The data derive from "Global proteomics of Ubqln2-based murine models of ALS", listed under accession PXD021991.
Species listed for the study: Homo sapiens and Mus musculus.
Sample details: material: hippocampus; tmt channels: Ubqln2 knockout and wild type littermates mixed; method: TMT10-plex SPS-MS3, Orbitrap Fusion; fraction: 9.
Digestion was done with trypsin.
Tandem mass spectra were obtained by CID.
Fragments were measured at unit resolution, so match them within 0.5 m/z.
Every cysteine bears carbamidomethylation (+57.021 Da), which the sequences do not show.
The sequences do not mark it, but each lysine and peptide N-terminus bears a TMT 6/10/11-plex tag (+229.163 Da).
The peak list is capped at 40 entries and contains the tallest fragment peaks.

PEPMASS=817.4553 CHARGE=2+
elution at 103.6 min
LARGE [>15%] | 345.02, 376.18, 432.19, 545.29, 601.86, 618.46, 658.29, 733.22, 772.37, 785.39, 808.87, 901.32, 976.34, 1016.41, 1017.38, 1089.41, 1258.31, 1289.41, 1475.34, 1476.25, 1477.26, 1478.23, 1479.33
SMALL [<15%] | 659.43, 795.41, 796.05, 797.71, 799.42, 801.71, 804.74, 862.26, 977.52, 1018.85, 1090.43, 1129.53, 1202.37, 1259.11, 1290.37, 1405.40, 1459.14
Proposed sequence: N(deam)SLLNEDLEK, near certain
PTMs: deamidation on N1; Molecular formula: C65[13C]8H122N14[15N]2O25; Calculated monoisotopic mass: 1632.8976 Da; Precursor error: -1.0 ppm; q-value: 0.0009; Source protein: Protein kinase C and casein kinase substrate in neurons protein 1 (Pacsin1, Q61644); Residues: 100-109; Organism: Mus musculus
Peak labels: b1 at 345.02; y1 at 376.18; b2 at 432.19; b3 or y7^2 at 545.29; y8^2 at 601.86; y3 at 618.46; b4 at 658.29; b4 13C at 659.43; y4 at 733.22; b5 at 772.37; y5 at 862.26; b6 at 901.32; y6 at 976.34; y6 13C at 977.52; b7 at 1016.41; b7 13C at 1017.38; y7 at 1089.41; y7 13C at 1090.43; b8 at 1129.53; y8 at 1202.37; b9 at 1258.31; b9 13C at 1259.11; y9 at 1289.41; y9 13C at 1290.37